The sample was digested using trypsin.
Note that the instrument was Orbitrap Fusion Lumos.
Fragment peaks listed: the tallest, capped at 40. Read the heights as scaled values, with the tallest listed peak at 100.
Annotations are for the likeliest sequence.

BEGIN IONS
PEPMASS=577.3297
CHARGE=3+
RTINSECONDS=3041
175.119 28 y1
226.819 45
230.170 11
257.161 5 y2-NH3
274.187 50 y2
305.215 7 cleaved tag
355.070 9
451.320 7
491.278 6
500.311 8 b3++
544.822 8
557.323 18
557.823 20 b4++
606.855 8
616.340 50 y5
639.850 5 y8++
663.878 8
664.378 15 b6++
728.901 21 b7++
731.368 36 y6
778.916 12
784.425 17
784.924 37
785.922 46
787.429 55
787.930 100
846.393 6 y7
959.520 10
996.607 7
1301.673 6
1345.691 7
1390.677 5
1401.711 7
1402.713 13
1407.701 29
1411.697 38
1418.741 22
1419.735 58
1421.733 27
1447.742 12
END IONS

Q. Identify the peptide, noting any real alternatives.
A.
1. (tmtpro)-FK(tmtpro)DDVNEVR (firm)

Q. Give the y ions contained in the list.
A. y1, y2, y5, y6, y7 and y8.

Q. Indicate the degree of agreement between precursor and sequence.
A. From the calculated m/z, 577.3291, an error of +1.0 ppm follows.

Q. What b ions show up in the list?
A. b3, b4, b6 and b7.

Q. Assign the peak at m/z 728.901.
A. The signal at m/z 728.901 corresponds to b7++, namely the first 7 residues (FKDDVNE), charge 2+.